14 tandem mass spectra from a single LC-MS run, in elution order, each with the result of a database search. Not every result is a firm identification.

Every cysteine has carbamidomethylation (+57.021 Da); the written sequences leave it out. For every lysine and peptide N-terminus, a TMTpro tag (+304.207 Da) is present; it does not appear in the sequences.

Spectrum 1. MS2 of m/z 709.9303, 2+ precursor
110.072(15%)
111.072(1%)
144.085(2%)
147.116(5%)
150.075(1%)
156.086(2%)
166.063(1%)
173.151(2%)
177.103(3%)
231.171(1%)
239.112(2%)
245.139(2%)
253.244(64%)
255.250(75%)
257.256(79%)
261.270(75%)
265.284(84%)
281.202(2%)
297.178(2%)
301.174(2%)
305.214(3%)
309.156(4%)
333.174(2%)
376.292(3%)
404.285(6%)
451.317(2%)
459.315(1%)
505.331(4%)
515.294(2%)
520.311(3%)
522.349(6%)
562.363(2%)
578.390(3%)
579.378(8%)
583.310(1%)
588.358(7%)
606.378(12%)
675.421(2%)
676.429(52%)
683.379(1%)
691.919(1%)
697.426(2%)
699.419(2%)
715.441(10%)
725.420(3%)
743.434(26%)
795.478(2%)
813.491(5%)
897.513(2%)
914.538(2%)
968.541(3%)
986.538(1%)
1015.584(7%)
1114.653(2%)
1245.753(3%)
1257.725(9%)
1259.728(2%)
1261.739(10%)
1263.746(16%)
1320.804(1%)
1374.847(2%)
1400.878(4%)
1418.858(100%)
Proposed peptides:
- VTTHPGAK (confidence 0.99)
Chemical formula: C51[13C]14H109N13[15N]4O17
Residues whose order the peaks leave open: none
Assigned peaks: 110.072 (immonium H) | 305.214 (intact tag) | 376.292 (a1) | 404.285 (b1) | 451.317 (y1) | 505.331 (b2) | 522.349 (y2) | 578.390 (a3) | 579.378 (y3) | 588.358 (b3-H2O) | 606.378 (b3) | 676.429 (y4) | 715.441 (a4) | 725.420 (b4-H2O) | 743.434 (b4) | 813.491 (y5) | 897.513 (b6) | 914.538 (y6) | 968.541 (b7) | 1015.584 (y7) | 1418.858 (precursor)

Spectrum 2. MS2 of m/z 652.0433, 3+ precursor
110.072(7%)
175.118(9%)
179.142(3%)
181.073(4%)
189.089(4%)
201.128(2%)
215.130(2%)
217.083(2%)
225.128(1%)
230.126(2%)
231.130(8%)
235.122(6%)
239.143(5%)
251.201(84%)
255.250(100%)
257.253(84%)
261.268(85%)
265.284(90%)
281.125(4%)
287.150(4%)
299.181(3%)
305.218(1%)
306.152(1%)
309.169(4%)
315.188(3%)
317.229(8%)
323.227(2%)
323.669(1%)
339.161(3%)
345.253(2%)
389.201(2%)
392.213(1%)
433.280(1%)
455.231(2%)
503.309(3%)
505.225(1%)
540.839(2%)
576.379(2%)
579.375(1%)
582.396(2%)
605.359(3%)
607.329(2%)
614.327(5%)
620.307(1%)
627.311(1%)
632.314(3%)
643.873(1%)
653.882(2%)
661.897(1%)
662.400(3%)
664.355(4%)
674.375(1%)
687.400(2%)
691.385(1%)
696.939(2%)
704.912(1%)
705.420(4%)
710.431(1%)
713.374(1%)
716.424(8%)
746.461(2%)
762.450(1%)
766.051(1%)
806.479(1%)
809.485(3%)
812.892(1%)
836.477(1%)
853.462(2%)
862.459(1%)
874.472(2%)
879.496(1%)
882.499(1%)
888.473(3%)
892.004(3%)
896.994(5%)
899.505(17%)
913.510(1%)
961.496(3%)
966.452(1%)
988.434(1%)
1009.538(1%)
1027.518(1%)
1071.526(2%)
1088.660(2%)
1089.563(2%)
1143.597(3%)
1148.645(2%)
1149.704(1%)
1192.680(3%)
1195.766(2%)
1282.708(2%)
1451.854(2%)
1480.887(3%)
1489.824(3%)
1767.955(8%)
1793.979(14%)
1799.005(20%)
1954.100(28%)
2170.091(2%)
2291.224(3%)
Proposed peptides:
- KQQSEISAAVER (confidence 0.90)
Chemical formula: C71[13C]14H146N20[15N]4O27
Residues whose order the peaks leave open: K1-Q2, A9-E11
Assigned peaks: 175.118 (y1) | 305.218 (intact tag) | 540.839 (b4 2+) | 605.359 (b5 2+) | 614.327 (y6-H2O) | 661.897 (b6 2+) | 705.420 (b7 2+) | 874.472 (y8) | 961.496 (y9) | 1071.526 (y10-H2O) | 1089.563 (y10) | 1192.680 (b5-NH3) | 1480.887 (b8)

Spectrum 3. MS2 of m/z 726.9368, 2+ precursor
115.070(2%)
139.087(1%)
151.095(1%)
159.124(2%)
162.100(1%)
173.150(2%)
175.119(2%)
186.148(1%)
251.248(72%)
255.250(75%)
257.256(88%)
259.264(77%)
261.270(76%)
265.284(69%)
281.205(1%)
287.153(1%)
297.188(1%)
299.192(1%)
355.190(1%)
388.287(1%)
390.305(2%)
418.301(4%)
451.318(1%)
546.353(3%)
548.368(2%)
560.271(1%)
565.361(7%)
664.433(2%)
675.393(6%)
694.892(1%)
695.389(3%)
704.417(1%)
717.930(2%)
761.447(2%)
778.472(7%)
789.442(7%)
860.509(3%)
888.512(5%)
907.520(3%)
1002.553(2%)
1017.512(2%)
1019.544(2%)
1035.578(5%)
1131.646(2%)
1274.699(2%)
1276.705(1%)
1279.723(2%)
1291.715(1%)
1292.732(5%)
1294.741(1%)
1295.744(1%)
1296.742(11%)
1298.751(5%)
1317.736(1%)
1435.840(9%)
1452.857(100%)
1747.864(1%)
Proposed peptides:
- LQENVNK (confidence 0.90)
Chemical formula: C51[13C]14H111N13[15N]4O19
Residues whose order the peaks leave open: none
Assigned peaks: 390.305 (a1) | 418.301 (b1) | 451.318 (y1) | 546.353 (b2) | 565.361 (y2) | 664.433 (y3) | 675.393 (b3) | 717.930 (precursor-H2O 2+) | 761.447 (y4-NH3) | 778.472 (y4) | 789.442 (b4) | 888.512 (b5) | 907.520 (y5) | 1002.553 (b6) | 1035.578 (y6) | 1452.857 (precursor)

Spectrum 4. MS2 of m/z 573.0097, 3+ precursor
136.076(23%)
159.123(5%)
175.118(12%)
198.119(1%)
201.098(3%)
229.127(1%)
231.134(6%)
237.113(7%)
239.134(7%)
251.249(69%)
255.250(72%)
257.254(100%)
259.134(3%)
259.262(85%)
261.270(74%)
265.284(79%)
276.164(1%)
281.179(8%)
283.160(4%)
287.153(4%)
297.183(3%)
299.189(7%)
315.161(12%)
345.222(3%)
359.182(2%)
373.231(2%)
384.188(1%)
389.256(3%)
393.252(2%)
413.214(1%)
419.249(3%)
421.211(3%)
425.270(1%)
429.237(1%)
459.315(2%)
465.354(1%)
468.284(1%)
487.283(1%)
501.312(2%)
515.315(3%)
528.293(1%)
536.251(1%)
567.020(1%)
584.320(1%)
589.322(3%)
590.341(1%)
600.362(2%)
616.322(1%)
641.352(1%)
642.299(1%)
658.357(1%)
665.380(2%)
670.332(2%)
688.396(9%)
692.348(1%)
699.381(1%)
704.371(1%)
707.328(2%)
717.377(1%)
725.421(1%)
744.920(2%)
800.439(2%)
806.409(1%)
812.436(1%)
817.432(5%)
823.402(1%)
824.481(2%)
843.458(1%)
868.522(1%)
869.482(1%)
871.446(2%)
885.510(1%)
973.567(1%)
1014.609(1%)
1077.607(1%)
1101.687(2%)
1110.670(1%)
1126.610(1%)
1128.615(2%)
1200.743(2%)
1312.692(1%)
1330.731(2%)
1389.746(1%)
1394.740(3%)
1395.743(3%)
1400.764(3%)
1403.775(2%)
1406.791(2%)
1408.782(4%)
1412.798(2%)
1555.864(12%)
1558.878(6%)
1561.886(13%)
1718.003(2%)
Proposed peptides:
- YKEVAELTR (confidence 0.90)
Chemical formula: C65[13C]14H131N15[15N]4O22
Residues whose order the peaks leave open: none
Assigned peaks: 136.076 (immonium Y) | 175.118 (y1) | 259.134 (y2-NH3) | 276.164 (y2) | 389.256 (y3) | 468.284 (b1) | 515.315 (b3 2+) | 589.322 (y5) | 600.362 (b5 2+) | 688.396 (y6) | 817.432 (y7) | 1110.670 (b4-H2O)

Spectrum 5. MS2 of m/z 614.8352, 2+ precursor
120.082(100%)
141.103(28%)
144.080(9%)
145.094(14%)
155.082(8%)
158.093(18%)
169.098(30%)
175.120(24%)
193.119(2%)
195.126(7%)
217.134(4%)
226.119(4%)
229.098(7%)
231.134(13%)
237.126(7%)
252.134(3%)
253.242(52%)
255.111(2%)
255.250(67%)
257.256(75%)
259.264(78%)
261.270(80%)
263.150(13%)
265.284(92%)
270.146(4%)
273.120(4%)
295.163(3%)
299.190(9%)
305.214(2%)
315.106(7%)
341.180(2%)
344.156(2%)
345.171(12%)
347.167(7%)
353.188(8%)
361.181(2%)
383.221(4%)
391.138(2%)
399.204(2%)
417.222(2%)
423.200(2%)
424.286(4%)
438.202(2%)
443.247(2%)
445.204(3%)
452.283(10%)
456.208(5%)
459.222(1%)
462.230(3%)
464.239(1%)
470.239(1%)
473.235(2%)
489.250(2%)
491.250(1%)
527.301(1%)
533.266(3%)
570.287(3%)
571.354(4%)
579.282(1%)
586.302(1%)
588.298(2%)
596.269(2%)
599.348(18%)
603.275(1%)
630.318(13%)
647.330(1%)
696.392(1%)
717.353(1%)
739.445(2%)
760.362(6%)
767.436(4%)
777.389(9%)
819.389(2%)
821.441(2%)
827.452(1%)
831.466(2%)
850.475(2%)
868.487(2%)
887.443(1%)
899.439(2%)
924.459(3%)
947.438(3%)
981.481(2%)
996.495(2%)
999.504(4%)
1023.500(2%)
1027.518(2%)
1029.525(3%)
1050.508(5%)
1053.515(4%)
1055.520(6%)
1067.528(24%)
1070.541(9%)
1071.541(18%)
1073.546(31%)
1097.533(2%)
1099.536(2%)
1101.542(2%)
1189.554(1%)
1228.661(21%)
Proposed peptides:
- FFPATADR (confidence 0.99)
Chemical formula: C51[13C]7H86N12[15N]2O15
Residues whose order the peaks leave open: A6-D7
Assigned peaks: 120.082 (immonium F) | 158.093 (y1-NH3) | 175.120 (y1) | 252.134 (internal PAT-H2O) | 270.146 (internal PAT) | 273.120 (y2-NH3) | 305.214 (intact tag) | 341.180 (internal PATA) | 344.156 (y3-NH3) | 361.181 (y3) | 424.286 (a1) | 445.204 (y4-NH3) | 452.283 (b1) | 456.208 (internal PATAD) | 462.230 (y4) | 533.266 (y5) | 571.354 (a2) | 599.348 (b2) | 630.318 (y6) | 696.392 (b3) | 739.445 (a4) | 760.362 (y7-NH3) | 767.436 (b4) | 777.389 (y7) | 850.475 (b5-H2O) | 868.487 (b5) | 1228.661 (precursor)

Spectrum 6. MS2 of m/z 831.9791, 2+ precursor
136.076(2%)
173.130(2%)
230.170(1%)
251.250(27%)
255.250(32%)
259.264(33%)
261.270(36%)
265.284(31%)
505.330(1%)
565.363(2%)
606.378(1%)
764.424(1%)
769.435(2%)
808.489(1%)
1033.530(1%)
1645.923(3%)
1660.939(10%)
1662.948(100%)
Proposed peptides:
- SITYSLENK (confidence 0.90)
Chemical formula: C62[13C]14H125N13[15N]4O23
Residues whose order the peaks leave open: S1-I2, S5-E7, N8-K9
Assigned peaks: 136.076 (immonium Y) | 505.330 (b2) | 565.363 (y2) | 606.378 (b3) | 769.435 (b4) | 1662.948 (precursor)

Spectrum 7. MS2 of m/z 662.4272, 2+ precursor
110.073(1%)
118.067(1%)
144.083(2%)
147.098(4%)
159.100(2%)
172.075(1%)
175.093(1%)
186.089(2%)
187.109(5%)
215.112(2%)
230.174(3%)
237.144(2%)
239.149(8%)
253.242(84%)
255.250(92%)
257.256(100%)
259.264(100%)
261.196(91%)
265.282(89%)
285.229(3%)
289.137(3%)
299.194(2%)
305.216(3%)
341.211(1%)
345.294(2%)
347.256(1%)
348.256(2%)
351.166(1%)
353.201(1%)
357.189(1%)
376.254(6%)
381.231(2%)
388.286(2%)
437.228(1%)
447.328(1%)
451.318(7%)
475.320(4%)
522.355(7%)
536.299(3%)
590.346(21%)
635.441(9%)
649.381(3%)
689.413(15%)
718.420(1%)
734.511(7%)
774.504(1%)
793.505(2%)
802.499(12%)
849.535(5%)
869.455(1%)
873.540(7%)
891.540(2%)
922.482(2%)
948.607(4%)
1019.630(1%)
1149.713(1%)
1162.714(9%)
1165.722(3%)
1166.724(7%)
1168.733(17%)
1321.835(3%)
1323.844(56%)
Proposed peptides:
- AVDVLAK (confidence 0.90)
Chemical formula: C48[13C]14H108N10[15N]4O16
Residues whose order the peaks leave open: none
Assigned peaks: 305.216 (intact tag) | 348.256 (a1) | 376.254 (b1) | 447.328 (a2) | 451.318 (y1) | 475.320 (b2) | 522.355 (y2) | 590.346 (b3) | 635.441 (y3) | 689.413 (b4) | 734.511 (y4) | 774.504 (a5) | 802.499 (b5) | 849.535 (y5) | 873.540 (b6) | 948.607 (y6) | 1323.844 (precursor)

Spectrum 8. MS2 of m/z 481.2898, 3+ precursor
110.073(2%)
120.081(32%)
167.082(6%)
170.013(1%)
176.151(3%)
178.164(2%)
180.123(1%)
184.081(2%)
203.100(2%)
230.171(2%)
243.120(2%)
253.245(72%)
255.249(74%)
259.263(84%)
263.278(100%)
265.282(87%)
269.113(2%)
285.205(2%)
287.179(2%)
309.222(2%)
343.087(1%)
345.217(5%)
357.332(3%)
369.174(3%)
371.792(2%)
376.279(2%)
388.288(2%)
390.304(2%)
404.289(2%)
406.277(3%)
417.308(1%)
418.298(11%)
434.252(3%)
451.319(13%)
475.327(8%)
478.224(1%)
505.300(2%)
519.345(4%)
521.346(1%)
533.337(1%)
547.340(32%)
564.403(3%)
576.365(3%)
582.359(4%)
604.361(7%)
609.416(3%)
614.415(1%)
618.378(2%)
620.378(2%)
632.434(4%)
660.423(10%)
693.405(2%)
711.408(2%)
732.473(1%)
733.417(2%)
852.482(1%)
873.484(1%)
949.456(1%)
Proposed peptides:
- LELAEMK (confidence 0.90)
Chemical formula: C52[13C]14H114N10[15N]4O18S
Residues whose order the peaks leave open: none
Assigned peaks: 390.304 (a1) | 418.298 (b1) | 451.319 (y1) | 519.345 (a2) | 547.340 (b2) | 582.359 (y2) | 632.434 (a3) | 660.423 (b3) | 711.408 (y3)

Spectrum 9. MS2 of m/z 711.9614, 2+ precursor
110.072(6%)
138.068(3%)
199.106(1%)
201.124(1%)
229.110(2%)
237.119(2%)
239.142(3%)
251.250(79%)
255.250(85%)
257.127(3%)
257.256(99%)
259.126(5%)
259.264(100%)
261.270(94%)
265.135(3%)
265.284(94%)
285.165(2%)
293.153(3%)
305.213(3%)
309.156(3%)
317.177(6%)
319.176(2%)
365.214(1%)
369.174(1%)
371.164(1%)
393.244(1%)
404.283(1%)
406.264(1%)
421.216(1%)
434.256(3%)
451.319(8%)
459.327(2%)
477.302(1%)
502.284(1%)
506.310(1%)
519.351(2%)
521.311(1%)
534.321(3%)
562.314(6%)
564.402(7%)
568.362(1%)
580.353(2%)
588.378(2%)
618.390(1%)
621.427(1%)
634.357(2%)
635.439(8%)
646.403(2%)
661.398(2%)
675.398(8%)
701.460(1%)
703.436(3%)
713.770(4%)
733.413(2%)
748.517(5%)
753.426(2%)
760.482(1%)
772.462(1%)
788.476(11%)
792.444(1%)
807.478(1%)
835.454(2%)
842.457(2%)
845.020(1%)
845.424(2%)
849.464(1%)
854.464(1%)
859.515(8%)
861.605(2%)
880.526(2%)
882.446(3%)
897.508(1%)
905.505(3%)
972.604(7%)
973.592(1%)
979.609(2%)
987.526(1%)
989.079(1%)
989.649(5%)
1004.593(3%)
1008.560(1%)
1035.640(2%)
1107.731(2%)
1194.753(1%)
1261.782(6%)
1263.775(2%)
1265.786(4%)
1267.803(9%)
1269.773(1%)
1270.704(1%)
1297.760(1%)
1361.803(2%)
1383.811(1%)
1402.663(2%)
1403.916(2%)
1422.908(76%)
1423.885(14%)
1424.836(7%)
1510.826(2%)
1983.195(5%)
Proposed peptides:
- EQLLALK (confidence 0.75)
- EQIIALK (confidence 0.15)
Assigned peaks (first sequence): 305.213 (intact tag) | 406.264 (a1) | 434.256 (b1) | 451.319 (y1) | 534.321 (a2) | 562.314 (b2) | 564.402 (y2) | 635.439 (y3) | 675.398 (b3) | 748.517 (y4) | 760.482 (a4) | 788.476 (b4) | 859.515 (b5) | 861.605 (y5) | 972.604 (b6) | 1422.908 (precursor)

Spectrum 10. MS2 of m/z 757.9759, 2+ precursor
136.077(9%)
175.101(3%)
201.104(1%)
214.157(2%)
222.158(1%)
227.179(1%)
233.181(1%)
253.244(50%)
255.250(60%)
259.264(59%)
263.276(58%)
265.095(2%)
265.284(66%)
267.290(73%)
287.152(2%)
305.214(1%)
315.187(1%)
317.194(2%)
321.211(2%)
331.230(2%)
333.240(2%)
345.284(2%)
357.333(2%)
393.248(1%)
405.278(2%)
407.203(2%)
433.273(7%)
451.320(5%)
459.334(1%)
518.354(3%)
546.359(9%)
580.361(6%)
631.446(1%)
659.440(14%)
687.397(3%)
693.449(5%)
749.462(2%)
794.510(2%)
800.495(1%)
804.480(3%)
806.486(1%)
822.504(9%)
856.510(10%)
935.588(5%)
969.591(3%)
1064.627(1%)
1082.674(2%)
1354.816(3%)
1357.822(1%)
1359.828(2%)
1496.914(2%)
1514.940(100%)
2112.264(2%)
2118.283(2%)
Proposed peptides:
- QLLYLEK (confidence 0.99)
Chemical formula: C59[13C]14H121N11[15N]4O18
Residues whose order the peaks leave open: none
Assigned peaks: 136.077 (immonium Y) | 305.214 (intact tag) | 405.278 (a1) | 433.273 (b1) | 451.320 (y1) | 546.359 (b2) | 580.361 (y2) | 631.446 (a3) | 659.440 (b3) | 693.449 (y3) | 749.462 (precursor-NH3 2+) | 794.510 (a4) | 822.504 (b4) | 856.510 (y4) | 935.588 (b5) | 969.591 (y5) | 1064.627 (b6) | 1082.674 (y6) | 1514.940 (precursor)

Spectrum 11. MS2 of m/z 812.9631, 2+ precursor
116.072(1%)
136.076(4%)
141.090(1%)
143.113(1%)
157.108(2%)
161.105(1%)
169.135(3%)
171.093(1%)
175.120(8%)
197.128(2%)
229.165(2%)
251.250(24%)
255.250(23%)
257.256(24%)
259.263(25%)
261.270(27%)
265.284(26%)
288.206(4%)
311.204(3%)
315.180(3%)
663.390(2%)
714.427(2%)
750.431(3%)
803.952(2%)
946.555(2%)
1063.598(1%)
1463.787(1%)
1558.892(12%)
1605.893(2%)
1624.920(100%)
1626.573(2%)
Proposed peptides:
- SGLTSPVYIDLR (confidence 0.90)
Chemical formula: C67[13C]7H122N16[15N]2O22
Residues whose order the peaks leave open: S1-L3, P6-V7, Y8-D10
Assigned peaks: 136.076 (immonium Y) | 157.108 (y1-H2O) | 175.120 (y1) | 288.206 (y2) | 663.390 (b4) | 750.431 (b5) | 803.952 (precursor-H2O 2+) | 946.555 (b7) | 1063.598 (y9) | 1624.920 (precursor)

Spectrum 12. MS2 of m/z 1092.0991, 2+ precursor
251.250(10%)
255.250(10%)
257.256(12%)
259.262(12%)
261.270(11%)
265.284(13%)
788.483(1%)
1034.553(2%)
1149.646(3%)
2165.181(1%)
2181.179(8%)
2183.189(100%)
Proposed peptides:
- GVDIVMDPLGGSDTAK (confidence 0.60)
Assigned peaks: 788.483 (b5) | 1034.553 (b7) | 1149.646 (y9) | 2183.189 (precursor)

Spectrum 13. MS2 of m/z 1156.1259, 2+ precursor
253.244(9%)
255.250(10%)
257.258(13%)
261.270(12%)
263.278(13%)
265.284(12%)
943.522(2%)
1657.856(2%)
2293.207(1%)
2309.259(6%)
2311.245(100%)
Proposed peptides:
- TYNFLPEFLDSTQK (confidence 0.60)
Assigned peaks: 943.522 (b5) | 2311.245 (precursor)

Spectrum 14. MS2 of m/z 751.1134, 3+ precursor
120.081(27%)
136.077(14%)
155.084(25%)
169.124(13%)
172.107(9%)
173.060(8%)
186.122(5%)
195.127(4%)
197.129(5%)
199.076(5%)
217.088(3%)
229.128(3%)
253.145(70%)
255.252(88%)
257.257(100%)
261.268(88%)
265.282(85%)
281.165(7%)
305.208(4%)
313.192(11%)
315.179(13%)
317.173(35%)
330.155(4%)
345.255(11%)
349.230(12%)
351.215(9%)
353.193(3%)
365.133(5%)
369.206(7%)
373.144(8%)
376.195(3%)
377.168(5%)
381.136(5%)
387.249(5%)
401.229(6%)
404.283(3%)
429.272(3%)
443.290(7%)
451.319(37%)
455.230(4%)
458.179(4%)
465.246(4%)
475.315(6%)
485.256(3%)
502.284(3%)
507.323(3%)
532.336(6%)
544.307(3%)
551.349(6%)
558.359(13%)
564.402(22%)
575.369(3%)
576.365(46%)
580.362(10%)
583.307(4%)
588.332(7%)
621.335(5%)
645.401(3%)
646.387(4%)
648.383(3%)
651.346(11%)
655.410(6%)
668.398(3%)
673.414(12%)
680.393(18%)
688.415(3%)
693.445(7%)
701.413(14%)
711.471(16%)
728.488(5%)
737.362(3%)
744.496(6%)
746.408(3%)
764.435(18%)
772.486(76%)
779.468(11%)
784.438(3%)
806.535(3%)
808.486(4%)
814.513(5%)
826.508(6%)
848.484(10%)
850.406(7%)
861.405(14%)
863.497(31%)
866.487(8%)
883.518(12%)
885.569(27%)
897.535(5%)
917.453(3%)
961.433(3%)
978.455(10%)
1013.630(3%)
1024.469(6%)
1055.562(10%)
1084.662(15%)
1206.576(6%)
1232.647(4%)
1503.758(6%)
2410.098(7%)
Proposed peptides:
- CVSLVPGVTLDLIEK (confidence 0.90)
Chemical formula: C89[13C]14H177N19[15N]4O29S
Residues whose order the peaks leave open: V2-S3, G7-D11
Assigned peaks: 451.319 (y1) | 465.246 (b1) | 580.362 (y2) | 646.387 (y9 2+) | 651.346 (b3) | 693.445 (y3) | 764.435 (b4) | 806.535 (y4) | 863.497 (b5)
Likely interfering peptide: LGTPVLQALGDGDFIK (3+, m/z 751.44): 564.402 (y2) | 576.365 (b3) | 711.471 (y3) | 772.486 (b5) | 883.518 (y5) | 885.569 (b6) | 1013.630 (b7) | 1055.562 (y7) | 1084.662 (b8)

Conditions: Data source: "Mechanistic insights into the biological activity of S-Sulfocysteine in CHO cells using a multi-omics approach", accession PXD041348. Taxon: Cricetulus griseus. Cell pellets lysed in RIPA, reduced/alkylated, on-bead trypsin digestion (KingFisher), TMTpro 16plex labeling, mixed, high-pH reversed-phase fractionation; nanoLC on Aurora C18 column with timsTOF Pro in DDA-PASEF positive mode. Sample conditions: run type: fraction series; strain: CHO-K1 GS; material: cells; extract: tryptic peptides, high pH reversed-phase fraction; fraction: fraction 3. The protease used was trypsin. The measurements were made on timsTOF Pro.